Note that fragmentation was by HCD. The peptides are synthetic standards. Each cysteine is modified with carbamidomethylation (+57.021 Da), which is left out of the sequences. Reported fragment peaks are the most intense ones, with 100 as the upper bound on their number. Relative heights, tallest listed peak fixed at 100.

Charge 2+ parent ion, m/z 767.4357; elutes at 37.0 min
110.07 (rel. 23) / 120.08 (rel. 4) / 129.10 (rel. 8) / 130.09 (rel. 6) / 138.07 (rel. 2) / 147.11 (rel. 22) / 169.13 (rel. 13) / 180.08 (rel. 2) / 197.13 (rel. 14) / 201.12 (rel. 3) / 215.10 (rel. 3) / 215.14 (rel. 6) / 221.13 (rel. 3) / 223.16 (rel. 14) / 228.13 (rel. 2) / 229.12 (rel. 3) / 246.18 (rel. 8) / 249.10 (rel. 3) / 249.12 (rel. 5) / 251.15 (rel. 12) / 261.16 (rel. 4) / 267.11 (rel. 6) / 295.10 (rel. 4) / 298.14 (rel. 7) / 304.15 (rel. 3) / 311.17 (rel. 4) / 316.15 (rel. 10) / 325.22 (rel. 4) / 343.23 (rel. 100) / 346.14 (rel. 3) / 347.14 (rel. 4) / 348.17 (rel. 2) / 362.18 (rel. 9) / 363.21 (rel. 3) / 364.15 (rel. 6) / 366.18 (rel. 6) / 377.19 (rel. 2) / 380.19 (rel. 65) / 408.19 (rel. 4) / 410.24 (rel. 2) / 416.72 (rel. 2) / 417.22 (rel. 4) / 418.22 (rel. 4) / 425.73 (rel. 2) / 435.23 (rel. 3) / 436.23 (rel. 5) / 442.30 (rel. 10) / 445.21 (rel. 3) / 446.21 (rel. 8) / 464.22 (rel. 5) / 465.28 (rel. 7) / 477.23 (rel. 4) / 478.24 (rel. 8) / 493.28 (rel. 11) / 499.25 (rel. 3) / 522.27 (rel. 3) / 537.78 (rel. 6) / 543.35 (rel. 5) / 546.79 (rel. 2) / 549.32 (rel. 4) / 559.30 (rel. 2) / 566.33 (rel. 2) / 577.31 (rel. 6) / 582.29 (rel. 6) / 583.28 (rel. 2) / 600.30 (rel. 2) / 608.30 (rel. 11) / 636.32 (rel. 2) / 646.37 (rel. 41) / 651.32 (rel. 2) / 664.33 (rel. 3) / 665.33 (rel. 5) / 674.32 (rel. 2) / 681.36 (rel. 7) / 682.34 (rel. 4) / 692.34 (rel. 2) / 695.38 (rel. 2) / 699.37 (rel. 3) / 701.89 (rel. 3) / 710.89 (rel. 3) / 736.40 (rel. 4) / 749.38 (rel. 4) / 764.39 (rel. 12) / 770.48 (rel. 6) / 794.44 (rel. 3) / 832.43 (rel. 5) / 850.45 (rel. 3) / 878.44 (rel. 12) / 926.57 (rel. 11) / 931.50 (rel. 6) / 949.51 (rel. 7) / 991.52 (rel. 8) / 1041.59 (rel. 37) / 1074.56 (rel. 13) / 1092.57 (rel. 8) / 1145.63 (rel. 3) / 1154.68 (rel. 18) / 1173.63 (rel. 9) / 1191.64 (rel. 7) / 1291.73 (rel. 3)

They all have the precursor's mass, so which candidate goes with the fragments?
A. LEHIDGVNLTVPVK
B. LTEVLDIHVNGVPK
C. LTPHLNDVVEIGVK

The answer is A. Per candidate, the matched b and y ions number 22 for A, 5 for B and 4 for C.

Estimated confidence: very high
Annotation: y3 343.23 | b3 380.19 | y12²⁺ 646.37 | y10 1041.59 | immonium H 110.07 | y1 147.11 | y11 1154.68 | VP internal 197.13 | HI-CO internal 223.16 | VP-CO internal 169.13 | b10-H2O 1074.56 | b7 764.39 | b8 878.44 | HI internal 251.15 | b5 608.30 | b4 493.28 | y9 926.57 | y4 442.30 | b3-H2O 362.18 | b11-H2O 1173.63 | b9 991.52 | b10 1092.57 | y2 246.18 | y1-H2O 129.10 | b11 1191.64 | a4 465.28 | EH internal 267.11 | y7 770.48 | HID internal 366.18 | b10-H2O²⁺ 537.78 | a2 215.14 | y1-NH3 130.09 | y5 543.35 | b6 665.33 | y3-H2O 325.22 | a7 736.40 | EH-H2O internal 249.10 | a8 850.45 | y13²⁺ 710.89 | ID internal 229.12 | y12 1291.73 | TV internal 201.12 | y13-H2O²⁺ 701.89 | b10²⁺ 546.79 | NL internal 228.13